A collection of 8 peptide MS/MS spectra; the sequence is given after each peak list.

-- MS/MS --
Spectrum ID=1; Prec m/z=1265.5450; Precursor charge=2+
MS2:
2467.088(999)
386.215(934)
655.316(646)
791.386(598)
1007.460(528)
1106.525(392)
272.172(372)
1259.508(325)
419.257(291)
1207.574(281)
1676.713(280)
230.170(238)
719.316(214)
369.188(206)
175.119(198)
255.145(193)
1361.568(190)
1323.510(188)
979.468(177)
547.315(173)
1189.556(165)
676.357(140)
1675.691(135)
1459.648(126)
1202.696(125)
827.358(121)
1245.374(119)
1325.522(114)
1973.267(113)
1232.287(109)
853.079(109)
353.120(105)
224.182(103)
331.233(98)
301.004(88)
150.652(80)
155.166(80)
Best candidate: [+304.2071]-NQEDSEVTPSC[+45.9877]VGDM[+15.9949]ADNPR
ID confidence: very likely, 90%
Alternatives: -
Species: Mus musculus
Observed mass: 2529.075 Da
Labelled peaks: {"175.119": "y1", "255.145": "y2-NH3", "272.172": "y2", "369.188": "y3-NH3", "386.215": "y3", "419.257": "b1", "547.315": "b2", "655.316": "y6-CH4SO", "676.357": "b3", "719.316": "y6", "791.386": "b4", "827.358": "y8-CH4SO", "979.468": "a6", "1007.460": "b6", "1106.525": "b7", "1189.556": "b8-H2O", "1207.574": "b8", "1259.508": "y12-CH4SO", "1323.510": "y12"}

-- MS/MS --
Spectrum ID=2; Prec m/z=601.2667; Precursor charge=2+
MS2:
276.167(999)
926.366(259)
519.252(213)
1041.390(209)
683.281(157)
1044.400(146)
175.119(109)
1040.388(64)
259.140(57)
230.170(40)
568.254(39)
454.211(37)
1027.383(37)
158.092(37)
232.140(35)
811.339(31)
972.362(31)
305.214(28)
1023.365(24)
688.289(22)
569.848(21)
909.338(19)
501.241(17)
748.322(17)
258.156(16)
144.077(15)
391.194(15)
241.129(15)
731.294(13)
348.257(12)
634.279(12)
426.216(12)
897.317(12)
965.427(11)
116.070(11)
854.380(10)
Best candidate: [+304.2071]-C[+45.9877]NDQDTR
ID confidence: very likely, 90%
Alternatives: -
Species: Mus musculus
Observed mass: 1200.519 Da
Labelled peaks: {"158.092": "y1-NH3", "175.119": "y1", "258.156": "y2-H2O", "259.140": "y2-NH3", "276.167": "y2", "305.214": "intact tag", "391.194": "y3", "426.216": "a1", "454.211": "b1", "501.241": "y4-H2O", "519.252": "y4", "568.254": "b2", "634.279": "y5", "683.281": "b3", "731.294": "y6-NH3", "748.322": "y6", "811.339": "b4", "909.338": "b5-NH3", "926.366": "b5"}

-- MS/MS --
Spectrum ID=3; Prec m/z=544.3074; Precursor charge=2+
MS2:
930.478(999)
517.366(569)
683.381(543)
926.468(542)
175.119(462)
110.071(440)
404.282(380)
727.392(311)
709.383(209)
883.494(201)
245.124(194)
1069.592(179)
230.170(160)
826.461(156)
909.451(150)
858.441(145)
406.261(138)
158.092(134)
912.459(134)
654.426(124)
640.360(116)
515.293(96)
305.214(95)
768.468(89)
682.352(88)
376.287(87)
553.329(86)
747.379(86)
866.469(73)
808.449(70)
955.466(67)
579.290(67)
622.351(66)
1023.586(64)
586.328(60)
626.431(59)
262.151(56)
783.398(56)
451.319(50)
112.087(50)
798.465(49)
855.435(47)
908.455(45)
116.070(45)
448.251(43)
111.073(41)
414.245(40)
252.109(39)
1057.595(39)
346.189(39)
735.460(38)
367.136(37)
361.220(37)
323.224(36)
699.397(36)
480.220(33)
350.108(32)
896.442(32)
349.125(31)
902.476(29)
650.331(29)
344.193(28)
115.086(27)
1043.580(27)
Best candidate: (tmtpro)-TFSSVSR
ID confidence: near certain, 99%
Alternatives: -
Species: Mus musculus
Observed mass: 1086.600 Da
Labelled peaks: {"112.087": "immonium R-NH3", "158.092": "y1-NH3", "175.119": "y1", "245.124": "y2-NH3", "262.151": "y2", "305.214": "intact tag", "344.193": "y3-NH3", "361.220": "y3", "406.261": "b1", "448.251": "y4", "553.329": "b2", "622.351": "b3-H2O", "640.360": "b3", "682.352": "y6", "699.397": "a4", "709.383": "b4-H2O", "727.392": "b4", "798.465": "a5", "808.449": "b5-H2O", "826.461": "b5"}

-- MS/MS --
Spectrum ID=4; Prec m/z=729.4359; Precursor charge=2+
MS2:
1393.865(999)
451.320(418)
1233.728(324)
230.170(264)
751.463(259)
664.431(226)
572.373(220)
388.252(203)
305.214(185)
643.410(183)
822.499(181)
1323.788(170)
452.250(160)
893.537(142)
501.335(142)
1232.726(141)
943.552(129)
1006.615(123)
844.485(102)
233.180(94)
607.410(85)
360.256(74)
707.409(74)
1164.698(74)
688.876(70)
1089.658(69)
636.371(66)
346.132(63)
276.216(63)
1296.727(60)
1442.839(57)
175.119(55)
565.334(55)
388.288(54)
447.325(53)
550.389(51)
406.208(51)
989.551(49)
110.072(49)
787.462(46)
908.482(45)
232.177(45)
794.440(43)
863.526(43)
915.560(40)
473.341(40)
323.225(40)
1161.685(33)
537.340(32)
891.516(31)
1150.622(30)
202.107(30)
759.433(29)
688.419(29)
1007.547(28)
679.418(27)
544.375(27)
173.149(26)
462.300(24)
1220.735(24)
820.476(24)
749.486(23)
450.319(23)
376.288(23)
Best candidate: (tmtpro)-M(ox)LAASGGVK(tmtpro)
ID confidence: near certain, 99%
Alternatives: -
Species: Mus musculus
Observed mass: 1456.857 Da
Labelled peaks: {"305.214": "intact tag", "451.320": "y1", "452.250": "b1", "501.335": "b2-CH4SO", "537.340": "a2", "550.389": "y2", "565.334": "b2", "572.373": "b3-CH4SO", "607.410": "y3", "636.371": "b3", "643.410": "b4-CH4SO", "664.431": "y4", "679.418": "a4", "707.409": "b4", "751.463": "y5", "787.462": "b6-CH4SO", "794.440": "b5", "822.499": "y6", "844.485": "b7-CH4SO", "893.537": "y7", "908.482": "b7", "943.552": "b8-CH4SO", "1006.615": "y8", "1007.547": "b8"}

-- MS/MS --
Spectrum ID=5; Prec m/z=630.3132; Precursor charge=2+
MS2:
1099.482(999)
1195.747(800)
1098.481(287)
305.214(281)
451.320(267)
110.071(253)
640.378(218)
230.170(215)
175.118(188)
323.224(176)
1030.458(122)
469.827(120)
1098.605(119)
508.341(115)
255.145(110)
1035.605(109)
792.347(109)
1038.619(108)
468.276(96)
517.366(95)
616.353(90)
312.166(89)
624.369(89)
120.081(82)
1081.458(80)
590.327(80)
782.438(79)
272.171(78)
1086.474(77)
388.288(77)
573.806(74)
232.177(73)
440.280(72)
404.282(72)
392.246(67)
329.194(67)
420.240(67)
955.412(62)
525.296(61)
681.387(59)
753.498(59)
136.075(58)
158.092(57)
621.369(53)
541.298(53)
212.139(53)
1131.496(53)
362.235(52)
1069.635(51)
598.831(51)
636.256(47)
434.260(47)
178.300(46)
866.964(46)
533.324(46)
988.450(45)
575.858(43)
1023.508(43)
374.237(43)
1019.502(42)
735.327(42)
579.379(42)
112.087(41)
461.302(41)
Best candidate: [+304.2071]-YGVGTC[+45.9877]GPR
ID confidence: very likely, 90%
Alternatives: -
Species: Mus musculus
Observed mass: 1258.612 Da
Labelled peaks: {"112.087": "immonium R-NH3", "136.075": "immonium Y", "158.092": "y1-NH3", "175.118": "y1", "255.145": "y2-NH3", "272.171": "y2", "305.214": "intact tag", "312.166": "y3-NH3", "329.194": "y3", "440.280": "a1", "468.276": "b1", "525.296": "b2", "624.369": "b3", "636.256": "y6", "681.387": "b4", "735.327": "y7", "782.438": "b5", "792.347": "y8", "988.450": "b7"}

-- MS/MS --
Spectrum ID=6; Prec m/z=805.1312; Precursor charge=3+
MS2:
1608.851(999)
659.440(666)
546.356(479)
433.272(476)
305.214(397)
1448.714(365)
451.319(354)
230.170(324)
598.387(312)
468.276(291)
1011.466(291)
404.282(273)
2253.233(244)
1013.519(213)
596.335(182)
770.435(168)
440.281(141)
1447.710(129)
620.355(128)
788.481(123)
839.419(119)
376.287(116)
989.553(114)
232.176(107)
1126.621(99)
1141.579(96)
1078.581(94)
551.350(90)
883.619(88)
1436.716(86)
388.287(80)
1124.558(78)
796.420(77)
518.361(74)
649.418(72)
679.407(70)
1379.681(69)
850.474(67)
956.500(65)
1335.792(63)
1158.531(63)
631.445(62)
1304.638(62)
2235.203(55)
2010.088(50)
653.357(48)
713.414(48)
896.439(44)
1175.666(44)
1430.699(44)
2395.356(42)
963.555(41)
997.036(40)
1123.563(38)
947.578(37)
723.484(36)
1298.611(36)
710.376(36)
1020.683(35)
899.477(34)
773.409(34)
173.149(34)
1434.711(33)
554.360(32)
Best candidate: (tmtpro)-VFQGNLDNNSHK(tmtpro)K(tmtpro)
ID confidence: near certain, 99%
Alternatives: -
Species: Mus musculus
Observed mass: 2412.372 Da
Labelled peaks: {"305.214": "intact tag", "376.287": "a1", "404.282": "b1", "451.319": "y1", "551.350": "b2", "554.360": "y4 2+", "679.407": "b3", "850.474": "b5", "883.619": "y2", "963.555": "b6", "997.036": "y12-NH3 2+", "1020.683": "y3", "1078.581": "b7", "1335.792": "y6", "2010.088": "y12"}

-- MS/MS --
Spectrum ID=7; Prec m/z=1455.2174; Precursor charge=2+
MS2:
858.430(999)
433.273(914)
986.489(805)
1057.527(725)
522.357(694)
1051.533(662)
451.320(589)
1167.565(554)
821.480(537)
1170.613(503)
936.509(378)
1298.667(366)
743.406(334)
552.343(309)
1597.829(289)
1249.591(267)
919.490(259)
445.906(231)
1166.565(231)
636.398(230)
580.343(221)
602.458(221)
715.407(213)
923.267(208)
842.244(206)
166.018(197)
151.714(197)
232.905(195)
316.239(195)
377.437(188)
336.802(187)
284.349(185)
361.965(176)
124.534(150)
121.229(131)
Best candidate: (tmtpro)-QFYDQALQQAVM(ox)DDDANNAK(tmtpro)
ID confidence: near certain, 99%
Alternatives: -
Species: Mus musculus
Observed mass: 2908.420 Da
Labelled peaks: {"433.273": "b1", "451.320": "y1", "522.357": "y2", "552.343": "a2", "580.343": "b2", "636.398": "y3", "715.407": "a3", "743.406": "b3", "821.480": "y5", "858.430": "b4", "936.509": "y6", "986.489": "b5", "1051.533": "y7", "1057.527": "b6", "1166.565": "y8", "1170.613": "b7", "1249.591": "y9-CH4SO", "1298.667": "b8"}

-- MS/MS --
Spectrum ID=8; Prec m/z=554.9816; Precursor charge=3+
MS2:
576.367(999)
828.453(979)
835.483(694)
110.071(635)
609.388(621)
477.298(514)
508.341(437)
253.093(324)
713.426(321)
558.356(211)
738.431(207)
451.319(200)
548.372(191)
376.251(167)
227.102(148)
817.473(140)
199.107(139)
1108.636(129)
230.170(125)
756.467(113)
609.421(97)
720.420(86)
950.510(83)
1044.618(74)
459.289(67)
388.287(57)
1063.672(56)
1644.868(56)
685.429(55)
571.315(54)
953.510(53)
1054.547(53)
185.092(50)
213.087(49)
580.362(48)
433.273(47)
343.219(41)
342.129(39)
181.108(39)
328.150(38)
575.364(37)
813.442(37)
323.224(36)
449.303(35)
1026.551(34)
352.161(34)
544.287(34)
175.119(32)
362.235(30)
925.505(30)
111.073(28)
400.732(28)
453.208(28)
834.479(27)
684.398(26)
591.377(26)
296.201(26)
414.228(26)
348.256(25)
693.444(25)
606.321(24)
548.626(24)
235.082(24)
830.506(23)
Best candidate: (tmtpro)-ATVHDPETGK(tmtpro)
ID confidence: near certain, 99%
Alternatives: -
Observed mass: 1661.923 Da
Labelled peaks: {"110.071": "immonium H", "111.073": "immonium H iso1", "185.092": "int. DP-CO", "199.107": "int. PE-CO", "213.087": "int. DP", "227.102": "int. PE", "253.093": "int. HD", "328.150": "int. PET", "342.129": "int. DPE", "348.256": "a1", "352.161": "int. VHD", "376.251": "b1", "449.303": "a2", "451.319": "y1", "453.208": "int. TVHD", "459.289": "b2-H2O", "477.298": "b2", "508.341": "y2", "544.287": "y7 2+", "548.372": "a3", "558.356": "b3-H2O", "576.367": "b3", "591.377": "y3-H2O", "609.388": "y3", "685.429": "a4", "713.426": "b4", "720.420": "y4-H2O", "738.431": "y4", "817.473": "y5-H2O", "828.453": "b5", "835.483": "y5", "925.505": "b6", "950.510": "y6", "1026.551": "a7", "1054.547": "b7"}

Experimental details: The biological material was derived from Mus musculus. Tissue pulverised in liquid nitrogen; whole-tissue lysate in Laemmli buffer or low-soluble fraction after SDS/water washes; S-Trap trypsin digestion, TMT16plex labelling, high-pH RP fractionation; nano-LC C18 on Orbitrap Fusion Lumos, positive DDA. Digestion: trypsin. Mass spectrometer used: Orbitrap Fusion Lumos.